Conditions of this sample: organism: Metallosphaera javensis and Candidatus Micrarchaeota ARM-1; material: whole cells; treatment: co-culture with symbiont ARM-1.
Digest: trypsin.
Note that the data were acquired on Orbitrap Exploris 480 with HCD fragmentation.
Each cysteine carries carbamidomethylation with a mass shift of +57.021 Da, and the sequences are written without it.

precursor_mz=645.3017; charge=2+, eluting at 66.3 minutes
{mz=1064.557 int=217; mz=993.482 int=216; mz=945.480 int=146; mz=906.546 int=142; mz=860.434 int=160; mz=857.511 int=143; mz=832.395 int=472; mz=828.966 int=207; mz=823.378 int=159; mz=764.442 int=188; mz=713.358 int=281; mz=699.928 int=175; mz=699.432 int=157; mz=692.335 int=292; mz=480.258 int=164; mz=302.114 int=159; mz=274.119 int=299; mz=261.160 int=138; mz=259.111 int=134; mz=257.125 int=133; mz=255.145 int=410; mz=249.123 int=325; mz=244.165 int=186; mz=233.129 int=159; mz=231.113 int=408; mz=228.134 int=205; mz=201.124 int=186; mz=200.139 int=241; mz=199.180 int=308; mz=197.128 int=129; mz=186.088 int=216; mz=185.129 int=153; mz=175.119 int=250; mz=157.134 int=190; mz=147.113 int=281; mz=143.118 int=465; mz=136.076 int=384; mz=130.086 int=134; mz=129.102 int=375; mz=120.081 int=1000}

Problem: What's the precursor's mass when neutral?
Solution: Taking the proton mass 1.00728 off the m/z and then multiplying by 2 gives 1288.589 Da.

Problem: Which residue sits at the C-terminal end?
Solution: Lysine, K.

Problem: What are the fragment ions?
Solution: {"y1 +K": 147.11, "y2 +P": 244.17, "y6": 713.36, "y7 +F": 860.43, "b2 +DW": 302.11, "y1-H2O": 129.10, "y1-NH3": 130.09, "a2": 274.12, "Imm-F": 120.08}

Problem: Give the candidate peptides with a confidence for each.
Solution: DWQFPEGWPK - 0.99

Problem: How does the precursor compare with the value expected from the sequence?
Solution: Error in ppm: +0.9 (calculated m/z 645.3011).